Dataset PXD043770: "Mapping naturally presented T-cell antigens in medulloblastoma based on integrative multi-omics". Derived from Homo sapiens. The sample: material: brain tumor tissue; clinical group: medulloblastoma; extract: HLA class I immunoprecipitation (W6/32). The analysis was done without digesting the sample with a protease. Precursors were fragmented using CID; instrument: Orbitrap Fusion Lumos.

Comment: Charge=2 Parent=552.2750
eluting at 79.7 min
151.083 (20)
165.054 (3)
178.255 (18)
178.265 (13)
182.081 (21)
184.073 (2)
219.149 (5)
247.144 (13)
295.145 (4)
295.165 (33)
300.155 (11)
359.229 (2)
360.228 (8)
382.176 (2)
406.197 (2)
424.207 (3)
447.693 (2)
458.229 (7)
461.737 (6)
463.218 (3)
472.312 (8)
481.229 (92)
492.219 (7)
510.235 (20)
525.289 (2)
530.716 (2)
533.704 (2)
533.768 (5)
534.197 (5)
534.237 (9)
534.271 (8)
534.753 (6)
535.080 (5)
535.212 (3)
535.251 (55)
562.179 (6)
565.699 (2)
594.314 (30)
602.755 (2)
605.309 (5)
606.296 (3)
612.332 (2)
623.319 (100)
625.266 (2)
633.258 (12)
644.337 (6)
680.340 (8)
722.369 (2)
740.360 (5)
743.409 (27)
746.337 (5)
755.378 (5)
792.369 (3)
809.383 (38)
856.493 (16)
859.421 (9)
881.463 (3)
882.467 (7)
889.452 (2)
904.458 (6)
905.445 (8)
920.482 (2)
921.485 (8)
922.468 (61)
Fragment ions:
y1: 182.081
b2: 295.145
y2: 295.165
IGE internal: 300.155
b3: 382.176
y3-H2O: 406.197
y3: 424.207
y4-H2O: 463.218
y4: 481.229
b4-H2O: 492.219
b4: 510.235
y5: 594.314
b5-H2O: 605.309
b5-NH3: 606.296
b5: 623.319
b6: 680.340
y6: 722.369
b7: 809.383
b8-H2O: 904.458
b8-NH3: 905.445
b8: 922.468
Suggested sequence: FFSQIGELY, 0.99
Mass error: +1.8 ppm | From protein: Protein NipSnap homolog 1 (NIPSNAP1, Q9BPW8) | Species: Homo sapiens | Neutral mass: 1102.535 Da